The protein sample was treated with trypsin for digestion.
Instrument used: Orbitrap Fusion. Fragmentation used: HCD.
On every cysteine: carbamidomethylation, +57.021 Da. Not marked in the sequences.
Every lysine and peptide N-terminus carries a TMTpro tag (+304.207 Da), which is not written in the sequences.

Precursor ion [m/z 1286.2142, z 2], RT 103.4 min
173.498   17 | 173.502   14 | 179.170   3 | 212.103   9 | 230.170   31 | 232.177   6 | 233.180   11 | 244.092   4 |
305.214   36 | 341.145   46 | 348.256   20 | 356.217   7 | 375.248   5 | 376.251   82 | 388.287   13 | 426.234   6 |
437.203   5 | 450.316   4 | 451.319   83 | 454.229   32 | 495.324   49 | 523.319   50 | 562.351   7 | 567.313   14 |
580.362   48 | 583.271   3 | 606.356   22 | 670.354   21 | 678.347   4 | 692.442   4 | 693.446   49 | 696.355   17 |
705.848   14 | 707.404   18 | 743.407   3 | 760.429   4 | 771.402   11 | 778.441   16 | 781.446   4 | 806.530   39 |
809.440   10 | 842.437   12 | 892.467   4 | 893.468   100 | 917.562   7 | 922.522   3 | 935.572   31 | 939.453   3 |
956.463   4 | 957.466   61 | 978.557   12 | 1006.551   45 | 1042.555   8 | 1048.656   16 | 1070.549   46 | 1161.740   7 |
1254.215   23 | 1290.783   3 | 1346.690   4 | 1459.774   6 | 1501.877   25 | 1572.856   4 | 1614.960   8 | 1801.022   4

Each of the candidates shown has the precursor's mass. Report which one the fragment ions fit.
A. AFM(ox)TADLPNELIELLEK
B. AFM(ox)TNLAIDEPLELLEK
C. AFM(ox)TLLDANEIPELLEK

Candidate A, AFM(ox)TADLPNELIELLEK.

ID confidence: firm
Peak identities: 893.468 [b6-CH4SO] | 451.319 [y1] | 376.251 [b1] | 957.466 [b6] | 523.319 [b2] | 495.324 [a2] | 693.446 [y3] | 580.362 [y2] | 341.145 [PNE internal] | 1070.549 [b7] | 1006.551 [b7-CH4SO] | 806.530 [y4] | 305.214 [whole tag] | 454.229 [LPNE internal] | 935.572 [y5] | 1501.877 [y10] | 1254.215 [prec-CH4SO++] | 606.356 [b3-CH4SO] | 670.354 [b3] | 348.256 [a1] | 707.404 [b4-CH4SO] | 696.355 [PNELIE internal] | 1048.656 [y6] | 778.441 [b5-CH4SO] | 567.313 [PNELI internal] | 842.437 [b5] | 771.402 [b4] | 212.103 [PN internal] | 1614.960 [y11] | 1042.555 [a7] | 1161.740 [y7] | 356.217 [ELI internal] | 917.562 [y5-H2O] | 562.351 [y2-H2O] | 1459.774 [b11-CH4SO] | 1572.856 [b12-CH4SO] | 1346.690 [b10-CH4SO] | 244.092 [NE internal] | 1801.022 [y13] | 1290.783 [y8] | 743.407 [a4] | 939.453 [b6-H2O]